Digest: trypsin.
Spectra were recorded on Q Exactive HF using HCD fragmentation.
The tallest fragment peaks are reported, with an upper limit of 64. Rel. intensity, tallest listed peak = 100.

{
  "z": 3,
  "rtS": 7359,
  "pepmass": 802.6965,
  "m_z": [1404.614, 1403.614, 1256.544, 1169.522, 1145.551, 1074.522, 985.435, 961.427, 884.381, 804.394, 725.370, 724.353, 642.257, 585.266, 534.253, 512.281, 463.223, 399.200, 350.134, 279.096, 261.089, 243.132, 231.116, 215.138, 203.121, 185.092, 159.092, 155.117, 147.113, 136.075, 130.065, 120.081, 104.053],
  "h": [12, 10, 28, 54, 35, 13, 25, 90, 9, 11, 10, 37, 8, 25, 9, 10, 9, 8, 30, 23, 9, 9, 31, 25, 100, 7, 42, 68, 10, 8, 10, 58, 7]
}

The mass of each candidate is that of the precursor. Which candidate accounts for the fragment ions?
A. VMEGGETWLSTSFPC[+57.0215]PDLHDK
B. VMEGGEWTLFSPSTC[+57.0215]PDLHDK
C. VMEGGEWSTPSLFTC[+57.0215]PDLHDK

B fits best.

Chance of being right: 0.99
Peak identities: immonium M at 104.05; immonium F at 120.08; y(1)+ at 147.11; immonium W at 159.09; internal SP at 185.09; a(2)+ at 203.12; internal TL at 215.14; b(2)+ at 231.12; internal ME at 261.09; y(3)+ at 399.20; y(4)+ at 512.28; y(10)++ at 585.27; y(6)+ at 724.35; y(7)+ at 884.38; y(8)+ at 985.44; y(10)+ at 1169.52; y(11)+ at 1256.54; y(12)+ at 1403.61; y(12)+ iso1 at 1404.61